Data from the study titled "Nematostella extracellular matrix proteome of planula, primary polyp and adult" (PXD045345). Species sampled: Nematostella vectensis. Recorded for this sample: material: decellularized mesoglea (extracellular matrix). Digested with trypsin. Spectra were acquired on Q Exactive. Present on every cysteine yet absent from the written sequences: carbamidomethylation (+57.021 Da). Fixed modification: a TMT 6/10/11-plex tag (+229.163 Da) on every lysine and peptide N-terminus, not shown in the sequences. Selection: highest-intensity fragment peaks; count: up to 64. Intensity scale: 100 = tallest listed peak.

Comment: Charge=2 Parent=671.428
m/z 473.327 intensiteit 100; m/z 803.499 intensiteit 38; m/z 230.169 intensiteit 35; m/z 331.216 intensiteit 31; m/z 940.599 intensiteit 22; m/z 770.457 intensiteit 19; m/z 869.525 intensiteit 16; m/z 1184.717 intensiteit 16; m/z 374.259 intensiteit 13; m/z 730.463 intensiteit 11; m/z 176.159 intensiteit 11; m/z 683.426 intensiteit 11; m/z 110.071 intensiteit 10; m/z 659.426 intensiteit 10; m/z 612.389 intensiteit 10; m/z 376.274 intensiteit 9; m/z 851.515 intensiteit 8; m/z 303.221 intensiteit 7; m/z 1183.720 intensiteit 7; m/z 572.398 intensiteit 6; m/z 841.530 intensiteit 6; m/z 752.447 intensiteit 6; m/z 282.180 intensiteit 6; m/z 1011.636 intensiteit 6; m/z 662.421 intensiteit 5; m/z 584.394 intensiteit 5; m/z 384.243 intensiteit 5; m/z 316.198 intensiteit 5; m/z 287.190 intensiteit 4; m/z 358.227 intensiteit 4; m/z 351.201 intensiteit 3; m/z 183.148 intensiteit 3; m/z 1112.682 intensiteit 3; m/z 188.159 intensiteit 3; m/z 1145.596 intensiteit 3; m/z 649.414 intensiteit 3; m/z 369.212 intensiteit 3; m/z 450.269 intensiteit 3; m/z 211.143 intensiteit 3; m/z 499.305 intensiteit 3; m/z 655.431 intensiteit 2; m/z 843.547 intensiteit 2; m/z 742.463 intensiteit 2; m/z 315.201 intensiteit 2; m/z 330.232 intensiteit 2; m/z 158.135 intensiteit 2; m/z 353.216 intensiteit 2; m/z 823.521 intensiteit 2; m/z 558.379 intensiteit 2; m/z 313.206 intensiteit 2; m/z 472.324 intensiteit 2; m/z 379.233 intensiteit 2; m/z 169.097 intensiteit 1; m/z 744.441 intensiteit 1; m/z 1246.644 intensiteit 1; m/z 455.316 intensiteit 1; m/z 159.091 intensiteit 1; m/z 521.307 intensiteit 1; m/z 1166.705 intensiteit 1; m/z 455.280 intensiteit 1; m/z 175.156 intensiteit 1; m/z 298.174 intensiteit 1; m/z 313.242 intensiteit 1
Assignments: y1 +K 376.274 | y2 +P 473.327 | y3 +V 572.398 | y4 +S 659.426 | y5 +A 730.463 | y6 +I 843.547 | y7 +P 940.599 | y8 +A 1011.636 | b1 +T 331.216 | b3 +AP 499.305 | b4 +I 612.389 | b5 +A 683.426 | b6 +S 770.457 | b7 +V 869.525 | y2-H2O 455.316 | b2-H2O 384.243 | b6-H2O 752.447 | b7-H2O 851.515 | a1 303.221 | a2 374.259 | a4 584.394 | a5 655.431 | a6 742.463 | a7 841.530 | precursor-H2O²⁺ 662.421 | int(AP) 169.097 | int(PI-CO) 183.148 | int(PI) 211.143 | int(API) 282.180 | int(APIA) 353.216 | int(PIAS) 369.212 | whole tag 230.169
Candidates, best first: {"TAPIASVPK": "very strong, 99%"}
Mods: only the fixed ones
Formula: C56[13C]8H110N12[15N]2O16
Calculated mass: 1340.8433 Da
Explained intensity: 73%
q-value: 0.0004
Measured neutral mass: 1340.841 Da
Residues the ladder does not order: none